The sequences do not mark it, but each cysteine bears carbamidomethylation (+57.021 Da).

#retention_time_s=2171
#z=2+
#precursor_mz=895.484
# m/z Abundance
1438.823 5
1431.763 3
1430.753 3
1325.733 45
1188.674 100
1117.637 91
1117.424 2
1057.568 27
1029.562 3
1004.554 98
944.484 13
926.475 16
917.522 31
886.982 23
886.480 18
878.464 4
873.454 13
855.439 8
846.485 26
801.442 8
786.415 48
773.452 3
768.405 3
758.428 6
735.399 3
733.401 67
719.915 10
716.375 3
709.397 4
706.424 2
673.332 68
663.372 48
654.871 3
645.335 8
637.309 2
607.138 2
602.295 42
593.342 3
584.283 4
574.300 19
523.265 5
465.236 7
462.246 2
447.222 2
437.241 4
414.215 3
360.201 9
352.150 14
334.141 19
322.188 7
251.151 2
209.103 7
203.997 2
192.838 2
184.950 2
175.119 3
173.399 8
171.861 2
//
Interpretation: STYLHAISALPLYGQR [almost certain]
Mods: none | Formula: C82H128N22O23 | Calculated mass: 1788.9523 Da | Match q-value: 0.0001 | Protein match: Long-chain-fatty-acid--CoA ligase (FEAC_23600, A0A0D8FRX7) | Protein positions: 206-221 | Species: Ferrimicrobium acidiphilum | Order not fixed by the main ion series: S1-T2, P11-L12, G14-Q15
Explained peaks:
175.119	y1+
209.103	internal-HA
251.151	internal-LH
322.188	internal-LHA
334.141	b3-H2O+
352.150	b3+
360.201	y3+
414.215	internal-YLH
437.241	a4+
447.222	b4-H2O+
465.236	b4+
523.265	y4+
574.300	a5+
584.283	b5-H2O+
602.295	b5+
645.335	a6+
663.372	y12++
673.332	b6+
716.375	y6-NH3+
719.915	y13++
733.401	y6+
735.399	b14-H2O++
768.405	b7-H2O+
786.415	b7+
801.442	y14++
846.485	y7+
855.439	b8-H2O+
873.454	b8+
886.480	precursor-H2O++
886.982	precursor-H2O++ isotope
917.522	y8+
926.475	b9-H2O+
944.484	b9+
1004.554	y9+
1057.568	b10+
1117.637	y10+
1188.674	y11+
1325.733	y12+
1438.823	y13+

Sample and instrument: The sample analysed here came from Ferrimicrobium acidiphilum DSM 19497. Experimental condition: run type: fraction series; strain: DSM 19497; material: cells; fraction: basic reverse phase fraction 04. Enzyme: trypsin. Spectra from Orbitrap Fusion, fragmentation method HCD.